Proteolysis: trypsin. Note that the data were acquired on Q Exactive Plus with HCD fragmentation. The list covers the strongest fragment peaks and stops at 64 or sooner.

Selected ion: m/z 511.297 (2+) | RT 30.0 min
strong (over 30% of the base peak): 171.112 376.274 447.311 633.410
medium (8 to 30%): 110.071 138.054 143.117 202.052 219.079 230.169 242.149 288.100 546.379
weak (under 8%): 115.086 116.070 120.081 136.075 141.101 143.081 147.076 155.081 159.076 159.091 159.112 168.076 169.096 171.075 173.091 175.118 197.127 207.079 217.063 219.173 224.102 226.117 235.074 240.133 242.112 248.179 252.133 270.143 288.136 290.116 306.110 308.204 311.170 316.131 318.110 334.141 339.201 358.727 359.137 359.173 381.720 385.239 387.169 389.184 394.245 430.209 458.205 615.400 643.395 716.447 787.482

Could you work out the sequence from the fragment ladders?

Charge 2+ and m/z 511.297 put the neutral mass of the precursor at 1020.579 Da.

Starting from water plus a proton (19.018), the y series reads from the C-terminus:
y1 376.274: +357.256 = K(+229.16)
y2 447.311: +71.037 = A
y3 546.379: +99.068 = V
y4 633.410: +87.031 = S
From: last y ion; to: whole peptide (MH+); difference: 388.18 = a gap of unknown composition

b fragments, read from the N-terminus, starting with one proton (1.007):
b2 171.112: +170.105 = maybe A + V, or G + L/I; order not shown
b3 242.149: +71.037 = A
b4 389.184: +147.035 = M(+15.99)

From these steps alone: {170.105}AM(+15.99)SVAK(+229.16).

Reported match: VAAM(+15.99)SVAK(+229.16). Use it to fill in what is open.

- VA: calculated 170.106, observed 170.105
Peptide mass: 1020.584 Da (calculated).

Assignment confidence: firm, 99%
What each peak is:
- 115.09: int(AA-CO)
- 143.08: int(AA)
- 143.12: a2
- 171.11: b2
- 207.08: int(M(+15.99)S-CO)
- 217.06: int(M(+15.99)S-H2O)
- 219.08: int(AM(+15.99))
- 230.17: intact tag
- 235.07: int(M(+15.99)S)
- 242.15: b3
- 288.10: int(AM(+15.99)S-H2O)
- 290.12: int(AAM(+15.99))
- 306.11: int(AM(+15.99)S)
- 308.20: y4-H2O++
- 316.13: int(M(+15.99)SV-H2O)
- 334.14: int(M(+15.99)SV)
- 376.27: y1
- 381.72: y5-H2O++
- 389.18: b4
- 447.31: y2
- 458.21: b5-H2O
- 546.38: y3
- 615.40: y4-H2O
- 633.41: y4
- 716.45: y5-CH4SO
- 787.48: y6-CH4SO